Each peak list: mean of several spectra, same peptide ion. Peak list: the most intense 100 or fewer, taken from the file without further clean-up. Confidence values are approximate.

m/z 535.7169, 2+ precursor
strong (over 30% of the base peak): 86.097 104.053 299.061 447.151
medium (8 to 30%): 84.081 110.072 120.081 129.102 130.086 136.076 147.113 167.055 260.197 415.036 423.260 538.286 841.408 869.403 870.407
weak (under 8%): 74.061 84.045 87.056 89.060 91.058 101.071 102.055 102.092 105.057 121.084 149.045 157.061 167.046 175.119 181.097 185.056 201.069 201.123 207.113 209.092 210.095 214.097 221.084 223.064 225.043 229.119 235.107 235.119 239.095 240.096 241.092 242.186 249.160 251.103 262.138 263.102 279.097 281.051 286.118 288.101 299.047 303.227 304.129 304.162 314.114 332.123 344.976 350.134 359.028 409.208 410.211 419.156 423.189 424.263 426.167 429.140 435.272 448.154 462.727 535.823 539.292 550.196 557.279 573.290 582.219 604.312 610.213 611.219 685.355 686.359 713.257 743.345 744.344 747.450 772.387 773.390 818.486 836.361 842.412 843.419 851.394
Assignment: MS(ph)SFDYLK - 99%
Theoretical neutral mass: 1069.4191 Da
Share of listed intensity explained: 50%
Bond coverage: 6 of 7
Source protein: Trifunctional NAD biosynthesis/regulator protein NadR (nadR, P27278)
Protein positions: 1-8
Species: Escherichia coli
Labelled peaks:
m/z 147.113: y1
m/z 260.197: y2
m/z 423.260: y3
m/z 538.286: y4
m/z 685.355: y5
m/z 772.387: y6
m/z 299.047: b2
m/z 129.102: y1-H2O
m/z 130.086: y1-NH3
m/z 242.186: y2-H2O
m/z 841.408: y7-H3PO4
m/z 201.069: b2-H3PO4
m/z 288.101: b3-H3PO4
m/z 550.196: b5-H3PO4
m/z 713.257: b6-H3PO4
m/z 207.113: internal SF-CO
m/z 235.107: internal SF
m/z 251.103: internal DY-CO
m/z 263.102: internal FD
m/z 279.097: internal DY
m/z 332.123: internal SFD-H2O
m/z 350.134: internal SFD
m/z 426.167: internal FDY
m/z 84.081: imm K-NH3
m/z 86.097: imm L/I
m/z 104.053: imm M
m/z 120.081: imm F
m/z 136.076: imm Y
m/z 105.057: imm M isotope
m/z 121.084: imm F isotope
m/z 424.263: y3 isotope
m/z 539.292: y4 isotope
m/z 686.359: y5 isotope
m/z 773.390: y6 isotope
m/z 842.412: y7-H3PO4 isotope
m/z 843.419: y7-H3PO4 2nd isotope

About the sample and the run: The sample under study is from Escherichia coli. Peptides were fragmented with HCD.